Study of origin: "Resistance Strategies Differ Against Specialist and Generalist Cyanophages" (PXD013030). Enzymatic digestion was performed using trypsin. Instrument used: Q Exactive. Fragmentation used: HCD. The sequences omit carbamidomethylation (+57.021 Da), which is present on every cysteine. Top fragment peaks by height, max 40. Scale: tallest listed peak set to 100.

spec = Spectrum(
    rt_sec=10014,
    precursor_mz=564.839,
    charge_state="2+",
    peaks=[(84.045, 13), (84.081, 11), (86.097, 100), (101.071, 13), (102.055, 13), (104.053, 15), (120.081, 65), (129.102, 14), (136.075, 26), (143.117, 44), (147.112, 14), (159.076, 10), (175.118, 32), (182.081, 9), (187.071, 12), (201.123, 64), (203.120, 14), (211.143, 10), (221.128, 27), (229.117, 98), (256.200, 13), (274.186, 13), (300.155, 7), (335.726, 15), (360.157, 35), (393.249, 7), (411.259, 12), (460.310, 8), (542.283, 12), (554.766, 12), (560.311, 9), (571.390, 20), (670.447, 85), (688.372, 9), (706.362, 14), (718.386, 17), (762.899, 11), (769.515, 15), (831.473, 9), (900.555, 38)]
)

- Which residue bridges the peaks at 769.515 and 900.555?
  gap=131.040; residue=methionine (M); residue mass=131.040

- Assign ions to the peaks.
  86.097: immonium L/I; 229.117: b2; 670.447: y6; 201.123: a2; 900.555: y8; 360.157: b3; 335.726: y6 2+; 104.053: immonium M; 769.515: y7; 147.112: y1; 129.102: y1-H2O; 102.055: immonium E; 84.045: immonium E-H2O; 411.259: internal VPIT; 84.081: immonium K-NH3; 211.143: internal PI; 460.310: y4

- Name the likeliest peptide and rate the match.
  VEMVPITVIK
Confidence in the match: confident, 98%

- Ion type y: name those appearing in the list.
  y1, y4, y6, y7 and y8.

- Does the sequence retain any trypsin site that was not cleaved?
  No missed cleavages.

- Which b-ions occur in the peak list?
  b2 and b3.